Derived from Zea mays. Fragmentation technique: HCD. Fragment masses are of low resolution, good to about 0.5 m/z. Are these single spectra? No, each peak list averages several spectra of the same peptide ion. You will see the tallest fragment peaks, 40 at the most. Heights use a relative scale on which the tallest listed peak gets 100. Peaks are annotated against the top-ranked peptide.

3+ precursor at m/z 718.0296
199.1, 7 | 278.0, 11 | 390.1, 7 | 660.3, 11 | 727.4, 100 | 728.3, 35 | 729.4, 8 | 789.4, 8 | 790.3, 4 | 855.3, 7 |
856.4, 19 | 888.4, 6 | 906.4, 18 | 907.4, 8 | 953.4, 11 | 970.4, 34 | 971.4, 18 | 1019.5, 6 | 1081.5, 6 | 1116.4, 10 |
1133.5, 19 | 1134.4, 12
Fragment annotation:
- 727.4: y6+
- 728.3: y6+ isotope
- 970.4: y8+
- 1133.5: y9+
- 856.4: y7+
- 971.4: y8+ isotope
- 906.4: b9+
- 1134.4: y9+ isotope
- 953.4: y8-NH3+
- 660.3: b7+
- 1116.4: y9-NH3+
- 907.4: b9+ isotope
- 789.4: b8-H2O+
- 1019.5: b10+
- 888.4: b9-H2O+
- 790.3: b8-H2O+ isotope
Likeliest peptide: TAVM(ox)ALGFVLYNEPEQTPR, probable
PTMs: oxidation on M4
Formula: C96H150N24O30S
Bonds covered: 6 of 18
Order not shown by the fragments: T1-G7, F8-V9, P14-R19